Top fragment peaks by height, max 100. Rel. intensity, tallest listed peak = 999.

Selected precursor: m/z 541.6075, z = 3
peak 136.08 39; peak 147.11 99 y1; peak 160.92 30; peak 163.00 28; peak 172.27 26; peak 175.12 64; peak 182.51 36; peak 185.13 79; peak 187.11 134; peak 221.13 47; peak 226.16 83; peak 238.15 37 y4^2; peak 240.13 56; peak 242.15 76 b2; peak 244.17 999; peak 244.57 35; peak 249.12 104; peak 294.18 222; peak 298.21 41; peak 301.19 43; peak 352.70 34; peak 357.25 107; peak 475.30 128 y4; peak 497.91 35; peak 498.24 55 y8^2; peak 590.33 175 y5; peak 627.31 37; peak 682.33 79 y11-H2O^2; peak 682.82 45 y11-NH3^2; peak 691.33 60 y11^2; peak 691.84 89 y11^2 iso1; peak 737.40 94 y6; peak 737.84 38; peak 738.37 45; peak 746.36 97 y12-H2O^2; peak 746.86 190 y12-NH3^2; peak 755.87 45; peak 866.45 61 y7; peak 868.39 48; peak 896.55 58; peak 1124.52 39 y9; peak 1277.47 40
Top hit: IQEKEEEFDATRK (0.99)
Modified residues: none
Chemical formula: C69H111N19O26
Calculated monoisotopic mass: 1621.7948 Da
Precursor error: +3.6 ppm
Bond coverage: 8 of 12
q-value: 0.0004
Measured neutral mass: 1621.801 Da

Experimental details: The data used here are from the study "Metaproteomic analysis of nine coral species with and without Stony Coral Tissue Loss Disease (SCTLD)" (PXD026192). Experimental condition: organism: Pseudodiploria strigosa; material: coral nubbin (tissue with skeleton). Protein cleavage by trypsin. What were the spectra measured on? Orbitrap Fusion Lumos.